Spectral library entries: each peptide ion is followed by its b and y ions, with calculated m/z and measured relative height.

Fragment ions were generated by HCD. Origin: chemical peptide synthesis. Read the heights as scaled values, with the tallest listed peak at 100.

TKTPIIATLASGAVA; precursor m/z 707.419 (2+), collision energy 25
189.1234 | 26 <y2>
230.1499 | 34 <b2>
260.1605 | 28 <y3>
331.1976 | 29 <b3>
428.2504 | 14 <b4>
475.2511 | 18 <y6>
541.3344 | 35 <b5>
549.3319 | 11 <b11^2+>
577.8426 | 79 <b12^2+>
654.4185 | 70 <b6>
662.8954 | 71 <b14^2+>
689.3828 | 41 <y8>
725.4556 | 47 <b7>
760.4199 | 21 <y9>
826.5033 | 20 <b8>
939.5873 | 24 <b9>
1083.6409 | 15 <y12>
1154.6780 | 100 <b12>
1225.7151 | 25 <b13>

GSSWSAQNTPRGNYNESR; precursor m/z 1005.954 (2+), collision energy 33
175.1190 | 32 <y1>
262.1510 | 100 <y2>
391.1936 | 2 <y3>
418.1721 | 5 <b4>
505.2365 | 5 <y4>
546.7627 | 11 <y9^2+>
597.2865 | 14 <y10^2+>
654.3080 | 5 <y11^2+>
668.2998 | 7 <y5>
718.3373 | 7 <y12^2+>
753.8558 | 5 <y13^2+>
782.3428 | 5 <y6>
797.3718 | 14 <y14^2+>
839.3642 | 27 <y7>
890.4115 | 5 <y15^2+>
919.3904 | 5 <b9>
933.9275 | 5 <y16^2+>
1092.5181 | 7 <y9>
1172.5443 | 5 <b11>
1749.7576 | 14 <b16>

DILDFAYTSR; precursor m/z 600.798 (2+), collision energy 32
175.1190 | 6 <y1>
229.1183 | 64 <b2>
262.1510 | 5 <y2>
342.2024 | 6 <b3>
363.1987 | 12 <y3>
372.6874 | 2 <y6^2+>
457.2293 | 7 <b4>
526.2620 | 34 <y4>
597.2991 | 48 <y5>
744.3675 | 72 <y6>
859.3945 | 100 <y7>
972.4785 | 80 <y8>

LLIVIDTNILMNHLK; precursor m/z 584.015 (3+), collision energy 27
147.1128 | 5 <y1>
227.1754 | 52 <b2>
260.1969 | 3 <y2>
340.2595 | 13 <b3>
378.2153 | 2 <y6^2+>
397.2558 | 2 <y3>
439.3279 | 3 <b4>
511.2987 | 9 <y4>
542.3026 | 7 <y9^2+>
599.8161 | 15 <y10^2+>
642.3392 | 16 <y5>
656.3581 | 77 <y11^2+>
705.8923 | 68 <y12^2+>
755.4233 | 27 <y6>
762.4343 | 100 <y13^2+>
818.9764 | 10 <y14^2+>
868.5073 | 9 <y7>
882.5295 | 3 <b8>
982.5502 | 11 <y8>
1083.5979 | 8 <y9>
1198.6249 | 16 <y10>
1311.7090 | 12 <y11>

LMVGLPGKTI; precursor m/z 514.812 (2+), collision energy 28
132.1019 | 3 <y1>
233.1496 | 4 <y2>
245.1318 | 50 <b2>
258.1630 | 1 <y5^2+>
314.7050 | 1 <y6^2+>
344.2002 | 5 <b3>
361.2445 | 3 <y3>
392.7500 | 3 <y8^2+>
401.2217 | 11 <b4>
418.2660 | 3 <y4>
514.3058 | 5 <b5>
515.3188 | 100 <y5>
628.4028 | 6 <y6>
685.4243 | 24 <y7>
784.4927 | 37 <y8>
897.5226 | 3 <b9>
915.5332 | 4 <y9>

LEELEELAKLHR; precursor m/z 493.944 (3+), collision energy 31
175.1190 | 15 <y1>
243.1339 | 44 <b2>
277.1821 | 2 <y4^2+>
312.1779 | 11 <y2>
312.7007 | 2 <y5^2+>
369.2427 | 5 <y6^2+>
372.1765 | 17 <b3>
425.2619 | 19 <y3>
433.7640 | 10 <y7^2+>
485.2606 | 1 <b4>
498.2853 | 23 <y8^2+>
553.3569 | 17 <y4>
554.8273 | 36 <y9^2+>
614.3032 | 2 <b5>
619.3486 | 100 <y10^2+>
624.3940 | 27 <y5>
683.8699 | 74 <y11^2+>
737.4781 | 19 <y6>
743.3458 | 2 <b6>
866.5207 | 15 <y7>
995.5632 | 17 <y8>
1055.5619 | 2 <b9>
1108.6473 | 3 <y9>

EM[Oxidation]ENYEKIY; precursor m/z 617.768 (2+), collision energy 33
182.0812 | 100 <y1>
277.0853 | 33 <b2>
295.1652 | 32 <y2>
406.1279 | 5 <b3>
423.2602 | 39 <y3>
520.1708 | 10 <b4>
552.3028 | 14 <y4>
683.2341 | 20 <b5>
715.3661 | 14 <y5>
812.2767 | 13 <b6>
829.4091 | 18 <y6>
958.4517 | 15 <y7>
1053.4557 | 5 <b8>

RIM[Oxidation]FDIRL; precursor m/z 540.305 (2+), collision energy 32
132.1019 | 3 <y1>
270.1924 | 3 <b2>
288.2030 | 30 <y2>
401.2871 | 100 <y3>
417.2278 | 1 <b3>
474.7578 | 5 <b7^2+>
663.3824 | 1 <y5>
679.3232 | 62 <b5>
792.4073 | 2 <b6>
810.4178 | 1 <y6>

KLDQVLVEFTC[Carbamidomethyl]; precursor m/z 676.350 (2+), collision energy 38
179.0485 | 100 <y1>
242.1863 | 2 <b2>
280.0962 | 62 <y2>
357.2133 | 5 <b3>
427.1646 | 4 <y3>
485.2718 | 4 <b4>
584.3402 | 14 <b5>
697.4243 | 14 <b6>
796.4927 | 9 <b7>
925.5353 | 10 <b8>
1072.6038 | 1 <b9>